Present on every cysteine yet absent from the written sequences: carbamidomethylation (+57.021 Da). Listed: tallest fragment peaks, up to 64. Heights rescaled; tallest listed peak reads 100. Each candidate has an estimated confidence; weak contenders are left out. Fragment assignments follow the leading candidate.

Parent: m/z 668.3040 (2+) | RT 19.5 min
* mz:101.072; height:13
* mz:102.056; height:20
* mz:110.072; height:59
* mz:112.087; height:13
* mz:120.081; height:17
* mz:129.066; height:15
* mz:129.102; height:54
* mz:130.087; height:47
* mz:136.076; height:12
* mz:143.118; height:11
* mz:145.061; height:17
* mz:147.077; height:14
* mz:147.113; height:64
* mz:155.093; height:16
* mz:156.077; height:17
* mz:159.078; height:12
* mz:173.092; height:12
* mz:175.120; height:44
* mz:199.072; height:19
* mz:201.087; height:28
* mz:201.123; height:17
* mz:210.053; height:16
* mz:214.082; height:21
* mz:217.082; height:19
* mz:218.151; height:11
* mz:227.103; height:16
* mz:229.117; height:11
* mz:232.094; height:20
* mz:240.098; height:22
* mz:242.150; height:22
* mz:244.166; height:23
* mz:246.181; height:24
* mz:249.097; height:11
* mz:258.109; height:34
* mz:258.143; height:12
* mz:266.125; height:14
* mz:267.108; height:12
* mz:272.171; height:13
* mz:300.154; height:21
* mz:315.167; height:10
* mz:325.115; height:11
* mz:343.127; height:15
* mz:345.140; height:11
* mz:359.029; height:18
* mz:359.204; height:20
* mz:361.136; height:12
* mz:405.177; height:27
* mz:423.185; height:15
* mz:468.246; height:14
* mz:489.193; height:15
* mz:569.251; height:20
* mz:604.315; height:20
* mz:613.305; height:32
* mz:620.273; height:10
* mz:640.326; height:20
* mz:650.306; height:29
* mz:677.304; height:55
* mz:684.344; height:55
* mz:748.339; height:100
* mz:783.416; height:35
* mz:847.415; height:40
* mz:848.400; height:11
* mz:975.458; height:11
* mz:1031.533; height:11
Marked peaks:
- 175.120: y1 +R
- 272.171: y2 +P
- 359.204: y3 +S
- 620.273: y5 +NM[Oxidation]
- 677.304: y6 +G
- 748.339: y7 +A
- 847.415: y8 +V
- 975.458: y9 +Q
- 145.061: b2 +SG
- 232.094: b3 +S
- 361.136: b4 +E
- 489.193: b5 +Q
- 613.305: y6-CH4SO
- 684.344: y7-CH4SO
- 783.416: y8-CH4SO
- 214.082: b3-H2O
- 343.127: b4-H2O
- 345.140: int. SEQ
- 101.072: imm(Q)
- 102.056: imm(E)
- 112.087: imm(R-NH3)
Proposed peptides:
* SGSEQVAGNM[Oxidation]SPR: almost certain
Mods: oxidation on M10 | Precursor error: +3.7 ppm | Explained intensity: 39% | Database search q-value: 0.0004

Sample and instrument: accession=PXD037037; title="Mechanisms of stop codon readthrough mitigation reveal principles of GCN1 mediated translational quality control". Species listed for the study: Caenorhabditis elegans and Homo sapiens. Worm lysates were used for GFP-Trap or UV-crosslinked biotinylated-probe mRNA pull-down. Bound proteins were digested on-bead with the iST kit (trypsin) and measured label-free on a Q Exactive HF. The proteins were cleaved with trypsin. Tandem mass spectra were obtained on Q Exactive HF by means of HCD fragmentation.